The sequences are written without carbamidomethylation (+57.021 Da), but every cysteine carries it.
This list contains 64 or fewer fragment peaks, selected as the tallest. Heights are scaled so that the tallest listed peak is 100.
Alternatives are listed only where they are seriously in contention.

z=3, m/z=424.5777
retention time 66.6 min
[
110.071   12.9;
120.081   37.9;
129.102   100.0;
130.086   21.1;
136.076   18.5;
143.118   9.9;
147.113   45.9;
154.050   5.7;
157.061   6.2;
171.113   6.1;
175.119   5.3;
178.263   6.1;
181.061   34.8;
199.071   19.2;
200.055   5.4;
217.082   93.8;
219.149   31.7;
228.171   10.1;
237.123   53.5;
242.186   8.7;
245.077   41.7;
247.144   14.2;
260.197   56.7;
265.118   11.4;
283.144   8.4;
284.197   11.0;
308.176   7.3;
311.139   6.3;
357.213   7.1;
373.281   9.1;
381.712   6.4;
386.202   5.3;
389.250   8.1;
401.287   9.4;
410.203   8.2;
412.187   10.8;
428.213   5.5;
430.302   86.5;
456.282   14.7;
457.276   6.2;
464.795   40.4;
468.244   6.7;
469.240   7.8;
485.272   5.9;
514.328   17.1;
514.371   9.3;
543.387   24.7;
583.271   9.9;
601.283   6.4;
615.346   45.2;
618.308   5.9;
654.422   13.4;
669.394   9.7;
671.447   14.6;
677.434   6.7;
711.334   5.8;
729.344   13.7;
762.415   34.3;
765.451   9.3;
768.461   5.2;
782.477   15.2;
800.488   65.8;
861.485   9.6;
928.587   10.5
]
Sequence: DEVKEQLGILK
Reliability: 99%
Calculated monoisotopic mass: 1270.7133 Da
Explained intensity: 62%
Residues the ladder does not order: D1-E2
Fragment assignments:
[
110.071   12.9 ?;
120.081   37.9 ?;
129.102   100.0 y1-H2O;
130.086   21.1 y1-NH3;
136.076   18.5 ?;
143.118   9.9 int. LG-CO;
147.113   45.9 y1;
154.050   5.7 ?;
157.061   6.2 ?;
171.113   6.1 int. LG;
175.119   5.3 ?;
178.263   6.1 ?;
181.061   34.8 ?;
199.071   19.2 ?;
200.055   5.4 ?;
217.082   93.8 a2;
219.149   31.7 ?;
228.171   10.1 int. VK;
237.123   53.5 ?;
242.186   8.7 y2-H2O;
245.077   41.7 b2;
247.144   14.2 ?;
260.197   56.7 y2;
265.118   11.4 ?;
283.144   8.4 ?;
284.197   11.0 int. LGI;
308.176   7.3 ?;
311.139   6.3 ?;
357.213   7.1 int. EVK;
373.281   9.1 y3;
381.712   6.4 ?;
386.202   5.3 int. KEQ;
389.250   8.1 ?;
401.287   9.4 ?;
410.203   8.2 ?;
412.187   10.8 ?;
428.213   5.5 int. EQLG;
430.302   86.5 y4;
456.282   14.7 y8-NH3 2+;
457.276   6.2 ?;
464.795   40.4 y8 2+;
468.244   6.7 ?;
469.240   7.8 ?;
485.272   5.9 int. VKEQ;
514.328   17.1 y9 2+;
514.371   9.3 ?;
543.387   24.7 y5;
583.271   9.9 b5-H2O;
601.283   6.4 b5;
615.346   45.2 ?;
618.308   5.9 ?;
654.422   13.4 y6-NH3;
669.394   9.7 ?;
671.447   14.6 y6;
677.434   6.7 ?;
711.334   5.8 b6-H2O;
729.344   13.7 b6;
762.415   34.3 ?;
765.451   9.3 ?;
768.461   5.2 ?;
782.477   15.2 y7-H2O;
800.488   65.8 y7;
861.485   9.6 ?;
928.587   10.5 y8
]

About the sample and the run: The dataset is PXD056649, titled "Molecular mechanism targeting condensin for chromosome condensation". Organism(s): Saccharomyces cerevisiae. Purified proteins crosslinked with BS3 (or EDC/NHS), resolved by SDS-PAGE, bands reduced, alkylated, digested with GluC plus trypsin or trypsin only; EASY-Spray 50 cm C18 nanoLC, Orbitrap Fusion Lumos, high/high MS and MS2 in Orbitrap. Conditions of this sample: material: recombinant full-length Sgo1 with condensin holo-complex; treatment: BS3 crosslinking; extract: gel band, GluC then trypsin digest. The sample was digested using trypsin. The mass spectrometer was Orbitrap Fusion Lumos.